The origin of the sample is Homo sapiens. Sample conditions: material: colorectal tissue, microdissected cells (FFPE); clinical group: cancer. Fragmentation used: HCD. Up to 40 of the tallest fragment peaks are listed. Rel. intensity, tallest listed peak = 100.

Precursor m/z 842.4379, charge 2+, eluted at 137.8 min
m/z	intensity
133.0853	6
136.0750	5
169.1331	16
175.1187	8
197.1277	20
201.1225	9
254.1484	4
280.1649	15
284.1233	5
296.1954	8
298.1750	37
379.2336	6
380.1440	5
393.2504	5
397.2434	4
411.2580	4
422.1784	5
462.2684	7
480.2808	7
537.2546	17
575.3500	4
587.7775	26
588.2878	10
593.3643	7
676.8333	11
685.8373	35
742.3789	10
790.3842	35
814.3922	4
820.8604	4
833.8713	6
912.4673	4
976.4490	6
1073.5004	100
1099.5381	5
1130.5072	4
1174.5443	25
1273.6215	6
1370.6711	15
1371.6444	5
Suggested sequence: LSLPVTPGEPASISC(cam)R
Posterior probability: 99%
Bond coverage: 9 of 15 | Observed mass: 1682.861 Da | Order not fixed by the main ion series: L1-S2, G8-E9, P10-I13, S14-C15
Identified fragments: internal PV-CO 169.13, y1+ 175.12, internal PV 197.13, b2+ 201.12, internal SLP-H2O 280.16, internal PGE 284.12, b3-H2O+ 296.20, internal SLP 298.18, b4-H2O+ 393.25, internal SLPV 397.24, b4+ 411.26, y3+ 422.18, y10++ 537.25, y11++ 587.78, b6-H2O+ 593.36, y13-H2O++ 676.83, y13++ 685.84, y14++ 742.38, y7+ 790.38, y9+ 976.45, y10+ 1073.50, y11+ 1174.54, y12+ 1273.62, y13+ 1370.67